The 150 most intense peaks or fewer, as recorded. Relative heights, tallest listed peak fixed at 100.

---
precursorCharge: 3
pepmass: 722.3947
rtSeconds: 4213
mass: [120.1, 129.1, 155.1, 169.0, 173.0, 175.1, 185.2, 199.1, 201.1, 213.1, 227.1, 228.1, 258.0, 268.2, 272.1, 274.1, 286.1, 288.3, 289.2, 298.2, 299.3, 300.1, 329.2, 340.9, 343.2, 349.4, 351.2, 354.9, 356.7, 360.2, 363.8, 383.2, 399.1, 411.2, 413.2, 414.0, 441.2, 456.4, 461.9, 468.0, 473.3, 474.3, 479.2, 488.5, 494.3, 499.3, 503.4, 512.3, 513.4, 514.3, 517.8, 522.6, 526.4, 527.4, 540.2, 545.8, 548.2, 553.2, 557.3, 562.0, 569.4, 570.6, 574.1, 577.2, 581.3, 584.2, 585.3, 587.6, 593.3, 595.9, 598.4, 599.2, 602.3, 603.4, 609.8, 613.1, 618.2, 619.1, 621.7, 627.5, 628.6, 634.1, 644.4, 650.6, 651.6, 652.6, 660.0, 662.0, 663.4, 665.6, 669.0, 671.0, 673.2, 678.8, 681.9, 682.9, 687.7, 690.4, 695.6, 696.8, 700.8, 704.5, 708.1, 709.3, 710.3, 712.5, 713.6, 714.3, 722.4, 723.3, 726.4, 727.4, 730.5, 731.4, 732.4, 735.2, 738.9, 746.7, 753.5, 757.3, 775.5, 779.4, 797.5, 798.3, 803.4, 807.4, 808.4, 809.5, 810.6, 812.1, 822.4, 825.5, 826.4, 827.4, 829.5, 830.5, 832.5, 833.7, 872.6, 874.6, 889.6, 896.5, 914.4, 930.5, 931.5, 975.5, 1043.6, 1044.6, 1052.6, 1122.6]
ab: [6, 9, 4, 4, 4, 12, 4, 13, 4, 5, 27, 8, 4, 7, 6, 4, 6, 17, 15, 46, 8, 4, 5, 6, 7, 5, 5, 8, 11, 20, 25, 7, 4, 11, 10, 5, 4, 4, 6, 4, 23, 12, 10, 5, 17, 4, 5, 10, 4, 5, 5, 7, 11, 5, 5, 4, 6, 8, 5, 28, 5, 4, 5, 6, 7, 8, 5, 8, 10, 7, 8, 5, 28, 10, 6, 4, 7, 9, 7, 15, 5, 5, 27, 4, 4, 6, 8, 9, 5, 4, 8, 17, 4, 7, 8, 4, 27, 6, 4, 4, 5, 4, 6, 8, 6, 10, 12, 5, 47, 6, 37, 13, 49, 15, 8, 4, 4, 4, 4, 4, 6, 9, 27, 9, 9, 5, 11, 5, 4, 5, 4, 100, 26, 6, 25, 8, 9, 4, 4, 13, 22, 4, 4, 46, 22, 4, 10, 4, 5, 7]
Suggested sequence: QVRDVQVPEAITVQELANR
Posterior probability: 99%
Formula: C92H157N29O31; Theoretical neutral mass: 2164.1600 Da; Matched intensity: 40%; Bonds covered: 14 of 18; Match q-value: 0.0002; Measured neutral mass: 2164.162 Da
Fragment ions: 175.1 is y1, 289.2 is y2, 360.2 is y3, 363.8 is b6 2+, 413.2 is b7 2+, 473.3 is y4, 499.3 is b4, 526.4 is b9 2+, 562.0 is b10 2+, 598.4 is b5, 602.3 is y5, 603.4 is y5 iso1, 660.0 is b12-H2O 2+, 669.0 is b12 2+, 671.0 is y12 2+, 726.4 is b6, 727.4 is b6 iso1, 730.5 is y6, 731.4 is y6 iso1, 797.5 is a7, 807.4 is b7-H2O, 825.5 is b7, 826.4 is b7 iso1, 829.5 is y7, 830.5 is y7 iso1, 930.5 is y8, 931.5 is y8 iso1, 1043.6 is y9, 1044.6 is y9 iso1, 1122.6 is b10

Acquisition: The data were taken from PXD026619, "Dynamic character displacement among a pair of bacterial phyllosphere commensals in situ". Species listed for the study: Rhizobium sp. Leaf68 and Sphingomonas sp. Leaf257. Cleavage enzyme: trypsin. The peptide ions were fragmented by HCD; the mass spectrometer was Orbitrap Fusion. Low-resolution MS/MS; allow 0.5 m/z on fragment masses.